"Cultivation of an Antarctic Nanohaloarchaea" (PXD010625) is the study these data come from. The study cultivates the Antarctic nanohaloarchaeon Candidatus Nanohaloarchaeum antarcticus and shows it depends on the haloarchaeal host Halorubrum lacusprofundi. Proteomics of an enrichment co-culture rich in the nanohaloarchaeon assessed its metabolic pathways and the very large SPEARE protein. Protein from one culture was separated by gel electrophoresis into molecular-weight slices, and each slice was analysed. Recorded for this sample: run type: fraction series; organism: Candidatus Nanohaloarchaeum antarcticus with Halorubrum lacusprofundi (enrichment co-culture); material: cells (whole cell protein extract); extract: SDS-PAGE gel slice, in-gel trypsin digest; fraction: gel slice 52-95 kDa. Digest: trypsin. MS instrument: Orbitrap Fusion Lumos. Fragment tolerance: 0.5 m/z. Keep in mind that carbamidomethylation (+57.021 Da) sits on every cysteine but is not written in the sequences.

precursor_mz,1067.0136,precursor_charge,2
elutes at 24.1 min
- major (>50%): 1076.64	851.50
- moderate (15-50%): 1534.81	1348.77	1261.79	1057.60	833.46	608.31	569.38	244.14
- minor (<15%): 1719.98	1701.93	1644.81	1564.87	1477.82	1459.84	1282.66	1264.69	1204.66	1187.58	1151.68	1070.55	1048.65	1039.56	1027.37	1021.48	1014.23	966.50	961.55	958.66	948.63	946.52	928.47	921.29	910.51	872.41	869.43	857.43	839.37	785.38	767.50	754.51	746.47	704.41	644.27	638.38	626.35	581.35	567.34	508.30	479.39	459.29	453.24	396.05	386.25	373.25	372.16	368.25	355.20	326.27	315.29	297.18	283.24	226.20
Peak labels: y2 +PK 244.14; y3 +E 373.25; y5 +PV 569.38; y7 +GQ 754.51; y8 +P 851.50; y10 +PQ 1076.64; y11 +Q 1204.66; y12 +G 1261.79; y13 +S 1348.77; y14 +E 1477.82; y15 +G 1534.81; y17 +GQ 1719.98; b4 315.29; b9 785.38; b10 +S 872.41; b12 +GQ 1057.60; b14 +PQ 1282.66; b17 +PGQ 1564.87; y2-18 226.20; y3-18 355.20; y8-18 833.46; y9-18 961.55; y11-17 1187.58; y14-18 1459.84; y17-18 1701.93; b4-18 297.18; b6-18 453.24; b7-18 581.35; b8-18 638.38; b9-18 767.50; b12-18 1039.56; b14-18 1264.69; a5 386.25
Proposed peptide: EAGGVGQGESGQPQPGQPVEPK
Match confidence: almost certain
PTMs: none | Error: -0.4 ppm | Matched intensity: 74% | Bonds covered: 13 of 21 | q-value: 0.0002 | Order not fixed by the main ion series: E1-G4, G6-Q7, P13-Q14, G16-Q17, P18-V19, P21-K22